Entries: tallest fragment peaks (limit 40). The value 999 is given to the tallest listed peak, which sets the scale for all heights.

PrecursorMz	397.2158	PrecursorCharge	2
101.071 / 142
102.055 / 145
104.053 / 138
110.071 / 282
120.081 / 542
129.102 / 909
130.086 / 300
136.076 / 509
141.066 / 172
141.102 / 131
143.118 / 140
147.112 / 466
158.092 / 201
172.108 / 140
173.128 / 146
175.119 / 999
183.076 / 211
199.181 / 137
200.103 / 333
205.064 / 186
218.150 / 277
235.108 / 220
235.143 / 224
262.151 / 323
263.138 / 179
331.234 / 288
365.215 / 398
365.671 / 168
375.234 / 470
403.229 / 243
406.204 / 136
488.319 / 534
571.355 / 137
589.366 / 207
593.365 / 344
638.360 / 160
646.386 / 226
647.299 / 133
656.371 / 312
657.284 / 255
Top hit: M(+15.99)GTLLSR (0.99)
Modifications: oxidation on M1; Formula: C32H60N10O11S; Bond coverage: 6 of 6; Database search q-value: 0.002; From protein: Tyrosine--tRNA ligase, mitochondrial (YARS2, Q9Y2Z4); Position in protein: 195-201; Order not fixed by the main ion series: none
Assignments:
  104.053 M immonium
  141.066 b2-CH4SO
  158.092 y1-NH3
  175.119 y1
  205.064 b2
  262.151 y2
  365.215 precursor-CH4SO(2+)
  375.234 y3
  488.319 y4
  571.355 y5-H2O
  589.366 y5
  646.386 y6

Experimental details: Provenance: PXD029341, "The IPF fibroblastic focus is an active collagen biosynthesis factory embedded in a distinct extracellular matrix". Species of origin: Homo sapiens. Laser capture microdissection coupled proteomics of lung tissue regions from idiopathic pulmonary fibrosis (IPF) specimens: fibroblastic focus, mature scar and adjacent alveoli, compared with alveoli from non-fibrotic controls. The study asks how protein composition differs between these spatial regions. Recorded for this sample: material: lung tissue, laser capture microdissected; clinical group: non-fibrotic control. Digestion of the proteins employed trypsin. Precursors were fragmented using HCD; instrument: Q Exactive HF.